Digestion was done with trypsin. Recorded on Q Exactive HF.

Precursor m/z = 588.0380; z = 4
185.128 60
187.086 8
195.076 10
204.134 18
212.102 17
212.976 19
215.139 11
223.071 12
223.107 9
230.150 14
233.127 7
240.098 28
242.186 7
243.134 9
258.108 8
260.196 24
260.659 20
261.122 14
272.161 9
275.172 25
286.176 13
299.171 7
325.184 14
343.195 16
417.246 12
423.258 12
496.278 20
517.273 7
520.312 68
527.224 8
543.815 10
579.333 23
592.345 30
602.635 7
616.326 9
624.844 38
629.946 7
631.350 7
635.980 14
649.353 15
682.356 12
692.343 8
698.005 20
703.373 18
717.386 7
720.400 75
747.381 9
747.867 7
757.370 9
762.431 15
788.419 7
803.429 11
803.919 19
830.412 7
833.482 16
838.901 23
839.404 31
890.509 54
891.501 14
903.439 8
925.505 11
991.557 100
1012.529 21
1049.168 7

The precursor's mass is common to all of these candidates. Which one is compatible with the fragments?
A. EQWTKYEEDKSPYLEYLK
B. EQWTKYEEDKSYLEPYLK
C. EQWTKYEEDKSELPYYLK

B
The number of matched b and y ions is 9 for A, 14 for B and 9 for C.

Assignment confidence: 0.99
Fragment annotation:
  520.312 y4
  839.404 y13^2 iso1
  240.098 b2-H2O
  260.196 y2
  838.901 y13^2
  1012.529 y8
  260.659 y4^2
  698.005 y16^3
  762.431 y6
  649.353 y5
  635.980 y15^3
  325.184 y5^2
  423.258 y3
  925.505 y7
  757.370 y12^2
  258.108 b2
  527.224 b4-H2O
  242.186 y2-H2O
  631.350 y5-H2O
Likely also present: AITGIQAFVAGK [z=2] - b2 185.128, y2 204.134, y3 275.172, b3 286.176, b4 343.195, y6 592.345, y7 720.400, y8 833.482, y9 890.509, y10 991.557